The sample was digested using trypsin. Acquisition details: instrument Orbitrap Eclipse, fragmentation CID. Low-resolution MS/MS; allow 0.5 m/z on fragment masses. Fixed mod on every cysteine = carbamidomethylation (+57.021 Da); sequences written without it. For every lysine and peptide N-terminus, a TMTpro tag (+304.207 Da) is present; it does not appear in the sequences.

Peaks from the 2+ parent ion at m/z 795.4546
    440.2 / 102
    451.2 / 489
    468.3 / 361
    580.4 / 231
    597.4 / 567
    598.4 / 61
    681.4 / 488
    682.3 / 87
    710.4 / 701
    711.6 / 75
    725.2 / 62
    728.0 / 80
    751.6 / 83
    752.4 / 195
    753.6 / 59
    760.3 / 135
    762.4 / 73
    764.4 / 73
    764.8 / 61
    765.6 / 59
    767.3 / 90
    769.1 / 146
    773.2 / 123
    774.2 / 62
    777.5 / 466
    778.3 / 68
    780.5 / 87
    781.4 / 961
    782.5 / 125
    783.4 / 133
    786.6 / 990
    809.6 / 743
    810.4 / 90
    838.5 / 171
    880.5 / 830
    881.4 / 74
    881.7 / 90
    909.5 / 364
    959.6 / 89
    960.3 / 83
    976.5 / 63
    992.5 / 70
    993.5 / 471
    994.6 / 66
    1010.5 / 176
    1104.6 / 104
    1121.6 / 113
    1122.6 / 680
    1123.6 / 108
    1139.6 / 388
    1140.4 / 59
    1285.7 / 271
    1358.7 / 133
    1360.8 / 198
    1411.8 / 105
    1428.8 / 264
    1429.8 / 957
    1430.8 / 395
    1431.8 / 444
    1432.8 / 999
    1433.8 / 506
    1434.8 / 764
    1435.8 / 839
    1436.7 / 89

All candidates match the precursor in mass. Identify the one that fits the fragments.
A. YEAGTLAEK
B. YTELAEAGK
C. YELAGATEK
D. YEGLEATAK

C

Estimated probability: 99%
Peak annotations: y1 at 451.2, y2 at 580.4, y3 at 681.4, y4 at 752.4, y5 at 809.6, y6 at 880.5, y7 at 993.5, y8 at 1122.6, b1 at 468.3, b2 at 597.4, b3 at 710.4, b4 at 781.4, b5 at 838.5, b6 at 909.5, b7 at 1010.5, b8 at 1139.6, y7-NH3 at 976.5, y8-H2O at 1104.6, b4-NH3 at 764.4, b7-H2O at 992.5, b8-H2O at 1121.6, a1 at 440.2, p-H2O^2 at 786.6, b2 iso1 at 598.4, y3 iso1 at 682.3, b3 iso1 at 711.6, y4 iso1 at 753.6, b4 iso1 at 782.5, y5 iso1 at 810.4, y6 iso1 at 881.4, y7 iso1 at 994.6, y8 iso1 at 1123.6, b8 iso1 at 1140.4